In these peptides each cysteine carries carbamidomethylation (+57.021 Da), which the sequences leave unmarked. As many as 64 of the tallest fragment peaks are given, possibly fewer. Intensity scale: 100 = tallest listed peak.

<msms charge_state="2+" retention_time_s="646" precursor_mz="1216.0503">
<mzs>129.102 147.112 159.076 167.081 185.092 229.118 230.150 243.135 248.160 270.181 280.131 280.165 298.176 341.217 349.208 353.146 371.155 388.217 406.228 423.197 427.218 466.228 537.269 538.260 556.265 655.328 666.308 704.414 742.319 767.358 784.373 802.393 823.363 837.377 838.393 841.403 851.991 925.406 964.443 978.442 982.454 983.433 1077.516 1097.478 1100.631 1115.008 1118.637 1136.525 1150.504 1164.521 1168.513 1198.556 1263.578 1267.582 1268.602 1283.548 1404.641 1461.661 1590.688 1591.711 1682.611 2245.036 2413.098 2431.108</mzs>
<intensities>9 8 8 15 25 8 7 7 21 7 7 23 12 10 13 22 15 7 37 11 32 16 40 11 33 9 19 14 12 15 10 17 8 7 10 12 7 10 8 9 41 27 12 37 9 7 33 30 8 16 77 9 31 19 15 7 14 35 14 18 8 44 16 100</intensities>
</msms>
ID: DAPSLEEVEGHVADGSATEMGTTK
ID confidence: 99%
Mods: none; Calculated monoisotopic mass: 2430.0857 Da; Backbone bonds with an ion: 18 of 23; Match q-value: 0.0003; Stretches of unproven order: D1-A2, P3-S4, L5-E7, G15-S16
Annotation: 1168.513 -> y12; 2245.036 -> y22; 982.454 -> y10; 537.269 -> y5; 406.228 -> y4; 1097.478 -> y11; 1461.661 -> y15; 427.218 -> int PSLE; 1263.578 -> b12; 1136.525 -> a11; 185.092 -> int PS; 280.165 -> int PSL-H2O; 353.146 -> b4-H2O; 248.160 -> y2; 1267.582 -> y13; 666.308 -> y6; 466.228 -> b5-H2O; 1164.521 -> b11; 767.358 -> y7; 371.155 -> b4; 167.081 -> int PS-H2O; 1590.688 -> y16; 1404.641 -> y14; 349.208 -> y3; 298.176 -> int PSL; 742.319 -> b7; 841.403 -> b8; 423.197 -> int VEGH; 838.393 -> y8; 655.328 -> int PSLEEV; 129.102 -> y1-H2O; 229.118 -> int EV; 1150.504 -> y12-H2O; 159.076 -> a2; 964.443 -> y10-H2O; 147.112 -> y1; 388.217 -> y4-H2O; 243.135 -> int LE; 230.150 -> y2-H2O

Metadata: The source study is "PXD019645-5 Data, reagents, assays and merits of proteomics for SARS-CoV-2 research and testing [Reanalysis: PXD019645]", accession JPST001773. Deep-scale proteomes of cell line models used in SARS-CoV-2 research (Calu-3, Caco-2, ACE2-transfected A549, Vero E6) and proteome changes upon viral infection of Vero E6 cells, reanalysed here. Proteins were cut into peptides with trypsin. Tandem mass spectra were obtained on Orbitrap Fusion Lumos.